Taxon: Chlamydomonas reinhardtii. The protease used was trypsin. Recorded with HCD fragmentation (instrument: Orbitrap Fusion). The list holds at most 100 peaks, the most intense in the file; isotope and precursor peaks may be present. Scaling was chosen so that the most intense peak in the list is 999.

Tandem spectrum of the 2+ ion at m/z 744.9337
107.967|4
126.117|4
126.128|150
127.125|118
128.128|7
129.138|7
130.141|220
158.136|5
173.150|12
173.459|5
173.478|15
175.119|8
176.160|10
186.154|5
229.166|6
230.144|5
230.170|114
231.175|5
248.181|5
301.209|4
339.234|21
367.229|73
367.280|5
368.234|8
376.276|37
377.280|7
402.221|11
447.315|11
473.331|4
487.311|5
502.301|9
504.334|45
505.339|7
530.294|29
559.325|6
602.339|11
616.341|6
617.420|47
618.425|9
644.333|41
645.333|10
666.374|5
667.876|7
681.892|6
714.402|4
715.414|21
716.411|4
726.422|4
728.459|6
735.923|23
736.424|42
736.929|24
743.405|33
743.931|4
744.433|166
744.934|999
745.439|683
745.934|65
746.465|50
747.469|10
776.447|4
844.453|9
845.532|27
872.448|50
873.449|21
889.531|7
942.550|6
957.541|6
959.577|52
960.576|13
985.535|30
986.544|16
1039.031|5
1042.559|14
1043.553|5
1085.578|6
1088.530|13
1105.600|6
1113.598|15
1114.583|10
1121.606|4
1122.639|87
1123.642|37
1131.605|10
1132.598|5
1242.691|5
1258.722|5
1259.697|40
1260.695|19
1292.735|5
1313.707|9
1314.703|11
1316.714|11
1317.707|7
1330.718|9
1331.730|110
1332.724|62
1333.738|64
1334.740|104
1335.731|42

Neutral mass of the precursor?
Using (m/z − 1.00728) × 2, the mass is 1487.853 Da.

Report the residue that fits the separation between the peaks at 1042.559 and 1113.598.
For a gap of 71.039, the match is alanine (A), with residue mass 71.037.

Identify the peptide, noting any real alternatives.
[TMT6plex]-HYNVELGAK[TMT6plex] - very strong, 99%

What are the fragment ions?
376.276 [y1], 447.315 [y2], 504.334 [y3], 617.420 [y4], 845.532 [y6], 959.577 [y7], 1122.639 [y8], 367.229 [b1], 530.294 [b2], 644.333 [b3], 872.448 [b5], 985.535 [b6], 1042.559 [b7], 1113.598 [b8], 487.311 [y3-NH3], 728.459 [y5-H2O], 942.550 [y7-NH3], 1105.600 [y8-NH3], 339.234 [a1], 502.301 [a2], 616.341 [a3], 844.453 [a5], 957.541 [a6], 735.923 [prec-H2O^2], 736.424 [prec-NH3^2], 744.934 [prec^2], 230.170 [whole tag], 126.117 [reporter], 126.128 [reporter], 127.125 [reporter], 128.128 [reporter], 129.138 [reporter], 130.141 [reporter], 231.175 [whole tag iso1], 368.234 [b1 iso1], 377.280 [y1 iso1], 505.339 [y3 iso1], 618.425 [y4 iso1], 645.333 [b3 iso1], 736.929 [prec-NH3^2 iso1], 745.439 [prec^2 iso1], 873.449 [b5 iso1], 960.576 [y7 iso1], 986.544 [b6 iso1], 1123.642 [y8 iso1]

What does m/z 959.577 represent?
m/z 959.577 is labelled y7, which refers to the last 7 residues (NVELGAK), charge 1+.

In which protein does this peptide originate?
40S ribosomal protein S8 (CHLRE_06g272800v5, A8HVQ1), residues 117 to 125.